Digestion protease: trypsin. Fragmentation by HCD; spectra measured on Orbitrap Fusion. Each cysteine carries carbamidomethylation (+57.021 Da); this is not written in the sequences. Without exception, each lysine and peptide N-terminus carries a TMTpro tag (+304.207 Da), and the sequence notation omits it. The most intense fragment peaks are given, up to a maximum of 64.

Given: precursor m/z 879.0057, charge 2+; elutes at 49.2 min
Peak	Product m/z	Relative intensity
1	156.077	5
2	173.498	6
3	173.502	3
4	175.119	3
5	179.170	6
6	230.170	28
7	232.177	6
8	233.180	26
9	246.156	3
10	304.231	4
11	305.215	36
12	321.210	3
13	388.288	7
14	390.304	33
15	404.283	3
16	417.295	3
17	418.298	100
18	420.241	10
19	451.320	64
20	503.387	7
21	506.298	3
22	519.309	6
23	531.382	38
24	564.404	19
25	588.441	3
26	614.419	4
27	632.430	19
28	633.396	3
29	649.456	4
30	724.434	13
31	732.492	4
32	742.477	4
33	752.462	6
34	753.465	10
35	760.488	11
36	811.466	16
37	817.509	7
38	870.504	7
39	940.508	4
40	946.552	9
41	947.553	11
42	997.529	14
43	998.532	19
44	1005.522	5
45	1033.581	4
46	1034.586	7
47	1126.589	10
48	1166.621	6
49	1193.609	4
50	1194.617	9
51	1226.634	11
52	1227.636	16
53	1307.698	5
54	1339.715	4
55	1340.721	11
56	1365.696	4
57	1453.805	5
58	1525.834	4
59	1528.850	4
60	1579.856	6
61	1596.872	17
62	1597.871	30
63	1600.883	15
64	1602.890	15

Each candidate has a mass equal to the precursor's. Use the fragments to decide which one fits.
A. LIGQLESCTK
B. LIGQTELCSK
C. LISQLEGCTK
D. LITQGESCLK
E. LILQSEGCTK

LITQGESCLK, listed as D. Compare the matched b and y ions: 5 for A, 9 for B, 5 for C, 16 for D and 5 for E.

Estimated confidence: almost certain, 99%
Fragment ions: y1 (451.320), y2 (564.404), y3 (724.434), y4 (811.466), y5 (940.508), y6 (997.529), y8 (1226.634), y9 (1339.715), b1 (418.298), b2 (531.382), b3 (632.430), b4 (760.488), b5 (817.509), b6 (946.552), b7 (1033.581), b8 (1193.609), b3-H2O (614.419), b4-H2O (742.477), a1 (390.304), a2 (503.387), a4 (732.492), intact tag (305.215), y8 M+1 (1227.636)